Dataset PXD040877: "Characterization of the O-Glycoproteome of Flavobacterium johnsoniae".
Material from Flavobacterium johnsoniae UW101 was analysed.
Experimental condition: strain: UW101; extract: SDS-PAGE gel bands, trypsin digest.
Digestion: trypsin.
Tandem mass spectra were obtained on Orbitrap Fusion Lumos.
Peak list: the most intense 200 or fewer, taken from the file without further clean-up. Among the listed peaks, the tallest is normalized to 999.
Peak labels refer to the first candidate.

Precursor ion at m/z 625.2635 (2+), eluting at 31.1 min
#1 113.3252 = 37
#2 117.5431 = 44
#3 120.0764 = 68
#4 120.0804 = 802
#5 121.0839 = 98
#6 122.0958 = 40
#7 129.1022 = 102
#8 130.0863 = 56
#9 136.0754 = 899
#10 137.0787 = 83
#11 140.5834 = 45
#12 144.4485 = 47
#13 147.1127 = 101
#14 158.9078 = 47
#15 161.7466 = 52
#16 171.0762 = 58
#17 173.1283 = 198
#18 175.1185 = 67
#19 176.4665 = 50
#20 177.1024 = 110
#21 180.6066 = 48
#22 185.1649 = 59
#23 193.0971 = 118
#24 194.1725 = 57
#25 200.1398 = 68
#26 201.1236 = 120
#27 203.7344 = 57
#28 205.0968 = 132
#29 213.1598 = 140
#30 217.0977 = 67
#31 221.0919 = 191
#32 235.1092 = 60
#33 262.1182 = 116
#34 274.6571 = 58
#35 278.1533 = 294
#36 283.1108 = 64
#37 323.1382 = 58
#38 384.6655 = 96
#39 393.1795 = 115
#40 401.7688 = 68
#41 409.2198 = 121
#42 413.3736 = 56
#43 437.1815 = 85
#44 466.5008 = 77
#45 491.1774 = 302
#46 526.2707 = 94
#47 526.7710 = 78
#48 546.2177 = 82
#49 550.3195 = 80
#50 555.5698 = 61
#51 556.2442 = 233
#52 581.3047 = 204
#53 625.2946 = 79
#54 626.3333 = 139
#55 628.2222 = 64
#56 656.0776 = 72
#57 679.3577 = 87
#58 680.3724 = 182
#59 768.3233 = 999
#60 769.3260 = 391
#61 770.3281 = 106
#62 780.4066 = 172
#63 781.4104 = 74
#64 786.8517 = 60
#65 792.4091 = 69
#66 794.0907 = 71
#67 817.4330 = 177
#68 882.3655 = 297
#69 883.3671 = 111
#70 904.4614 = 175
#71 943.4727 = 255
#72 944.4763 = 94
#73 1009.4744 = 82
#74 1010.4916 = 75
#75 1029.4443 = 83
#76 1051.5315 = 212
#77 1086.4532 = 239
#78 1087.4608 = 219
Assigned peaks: y1 = 147.11; y2 = 278.15; y3 = 393.18; y4 = 556.24; y6 = 768.32; y6 2+ = 384.67; y7 = 882.37; y9 = 1086.45; b2 = 221.09; y1-H2O = 129.10; y1-NH3 = 130.09; a2 = 193.10; internal GF-CO = 177.10; internal GF = 205.10; internal FN = 262.12; internal PDYD = 491.18; immonium F = 120.08; immonium Y = 136.08; immonium F 13C = 121.08; immonium Y 13C = 137.08; y6 13C = 769.33; y6 13C2 = 770.33; y7 13C = 883.37; y9 13C = 1087.46
Sequences that fit:
1. YGFNPDYDMK (0.99)
PTMs: none
Molecular formula: C57H76N12O18S
Calculated monoisotopic mass: 1248.5121 Da
Precursor mass error: +0.3 ppm
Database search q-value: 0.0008
Protein: Uncharacterized protein (Fjoh_0601, A5FMD1)
Location: 815-824
Species: Flavobacterium johnsoniae
Measured neutral mass: 1248.512 Da
Specificity: one end was not made by the enzyme
Residues the ladder does not order: P5-D6